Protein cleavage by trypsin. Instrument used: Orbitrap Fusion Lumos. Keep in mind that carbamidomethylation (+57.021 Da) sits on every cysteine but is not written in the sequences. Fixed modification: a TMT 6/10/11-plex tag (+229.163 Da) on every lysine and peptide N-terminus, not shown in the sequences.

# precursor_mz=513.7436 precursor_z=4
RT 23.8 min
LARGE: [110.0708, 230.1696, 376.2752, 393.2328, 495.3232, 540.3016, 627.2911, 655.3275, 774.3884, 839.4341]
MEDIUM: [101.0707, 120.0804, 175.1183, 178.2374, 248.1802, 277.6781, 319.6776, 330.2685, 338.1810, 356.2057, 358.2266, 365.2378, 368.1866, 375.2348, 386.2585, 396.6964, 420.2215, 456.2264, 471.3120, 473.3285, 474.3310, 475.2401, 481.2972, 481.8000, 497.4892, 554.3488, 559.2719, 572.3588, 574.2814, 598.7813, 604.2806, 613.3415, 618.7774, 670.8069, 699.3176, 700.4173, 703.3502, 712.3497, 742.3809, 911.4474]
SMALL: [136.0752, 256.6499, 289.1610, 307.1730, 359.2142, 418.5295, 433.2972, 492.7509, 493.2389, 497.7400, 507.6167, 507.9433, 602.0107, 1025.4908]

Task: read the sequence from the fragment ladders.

At charge 4+, a precursor m/z of 513.7436 gives a neutral mass of 2050.945 Da.

Stepping through the y ions from the C-terminus, beginning from water plus a proton (19.018):
y1 175.1183: +156.1005 = R
y2 338.1810: +163.0627 = Y
y3 475.2401: +137.0591 = H
y4 604.2806: +129.0405 = E
y5 703.3502: +99.0696 = V
y6 774.3884: +71.0382 = A
y7 911.4474: +137.0590 = H
y8 1025.4908: +114.0434 = N
Step from the last y ion to MH+: 1026.46 = a stretch of undetermined residues

We read the b series from the N-terminus, starting from a proton (1.007):
b1 393.2328: +392.2255 = Y with the terminal +229.16
b2 540.3016: +147.0688 = F
b3 655.3275: +115.0259 = D
b4 712.3497: +57.0222 = G

Joining the ladders at b 712.3497 and y 1025.4908: 315.12 = possibly E + W

So far the sequence reads YFDG{315.12}NHAVEHYR, with masses in place of the unread parts.

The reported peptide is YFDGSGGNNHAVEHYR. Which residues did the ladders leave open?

Gap 315.12 -> SGGN (315.118)
The peptide's calculated mass is 2050.945 Da.

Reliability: secure
Assignments: 110.0708 (imm(H)), 120.0804 (imm(F)), 136.0752 (imm(Y)), 175.1183 (y1), 230.1696 (tag ion), 338.1810 (y2), 365.2378 (a1), 393.2328 (b1), 418.5295 (y11 3+), 456.2264 (y7 2+), 475.2401 (y3), 540.3016 (b2), 598.7813 (y10 2+), 604.2806 (y4), 618.7774 (y11-NH3 2+), 627.2911 (y11 2+), 655.3275 (b3), 670.8069 (y12 2+), 699.3176 (y13 2+), 703.3502 (y5), 712.3497 (b4), 774.3884 (y6), 911.4474 (y7), 1025.4908 (y8)